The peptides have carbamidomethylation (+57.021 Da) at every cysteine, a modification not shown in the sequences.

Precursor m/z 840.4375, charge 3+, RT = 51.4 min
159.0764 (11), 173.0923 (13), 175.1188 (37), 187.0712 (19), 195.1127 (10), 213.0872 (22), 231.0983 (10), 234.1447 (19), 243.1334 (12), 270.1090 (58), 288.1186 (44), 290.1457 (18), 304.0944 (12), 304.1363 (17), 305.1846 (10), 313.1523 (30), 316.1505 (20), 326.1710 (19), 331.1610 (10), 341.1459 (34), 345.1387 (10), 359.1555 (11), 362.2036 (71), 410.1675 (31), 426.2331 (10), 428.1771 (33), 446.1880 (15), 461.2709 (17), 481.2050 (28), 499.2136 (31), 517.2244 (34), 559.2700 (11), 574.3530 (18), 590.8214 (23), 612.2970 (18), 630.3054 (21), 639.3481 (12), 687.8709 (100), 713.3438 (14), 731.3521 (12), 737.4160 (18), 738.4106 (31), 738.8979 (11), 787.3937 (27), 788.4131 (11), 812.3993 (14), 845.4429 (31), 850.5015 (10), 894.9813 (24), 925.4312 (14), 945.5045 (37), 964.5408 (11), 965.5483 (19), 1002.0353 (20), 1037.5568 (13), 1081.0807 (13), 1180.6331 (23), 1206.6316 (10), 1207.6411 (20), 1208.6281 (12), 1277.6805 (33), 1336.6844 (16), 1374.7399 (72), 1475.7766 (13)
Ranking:
- ADTASALTVDVTPPPPKAPATVEDR (confidence 99%)
Modified residues: none | Molecular formula: C109H179N29O39 | Calculated mass: 2518.2915 Da | Precursor error: -0.3 ppm | Cleavages seen: 15 of 24 | From protein: Golgi reassembly stacking protein 2 (GORASP2, A0A3Q1MS08) | Residues: 434-458 | Species: Bos taurus | Observed mass: 2518.291 Da | Order taken from the database: A1-D2, D10-V11, P15-A18, P19-E23
Annotation: 159.0764: a2+, 173.0923: internal TA, 175.1188: y1+, 187.0712: b2+, 195.1127: internal PP, 270.1090: b3-H2O+, 288.1186: b3+, 290.1457: y2+, 316.1505: internal TVD, 331.1610: a4+, 341.1459: b4-H2O+, 359.1555: b4+, 428.1771: b5-H2O+, 446.1880: b5+, 499.2136: b6-H2O+, 517.2244: b6+, 590.8214: y11++, 612.2970: b7-H2O+, 630.3054: b7+, 639.3481: y12++, 687.8709: y13++, 713.3438: b8-H2O+, 731.3521: b8+, 787.3937: y7+, 845.4429: y16++, 894.9813: y17++, 945.5045: y18++, 1002.0353: y19++, 1037.5568: y20++, 1081.0807: y21++, 1180.6331: y11+, 1277.6805: y12+, 1374.7399: y13+, 1475.7766: y14+
Looks chimeric with: ETLENQNLYLVGASK/2 at m/z 839.94, with 231.0983: b2+, 234.1447: y2+, 362.2036: y4+, 461.2709: y5+, 574.3530: y6+, 737.4160: y7+, 850.5015: y8+, 964.5408: y9+

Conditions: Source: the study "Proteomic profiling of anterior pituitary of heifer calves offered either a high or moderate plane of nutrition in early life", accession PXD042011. Sample from Bos taurus. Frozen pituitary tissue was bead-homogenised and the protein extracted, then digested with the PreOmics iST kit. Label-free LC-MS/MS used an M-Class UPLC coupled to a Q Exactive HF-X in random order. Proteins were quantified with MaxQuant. Experimental condition: material: anterior pituitary; time: 21 weeks of age. Proteins were proteolysed with trypsin. Note that fragmentation was by HCD.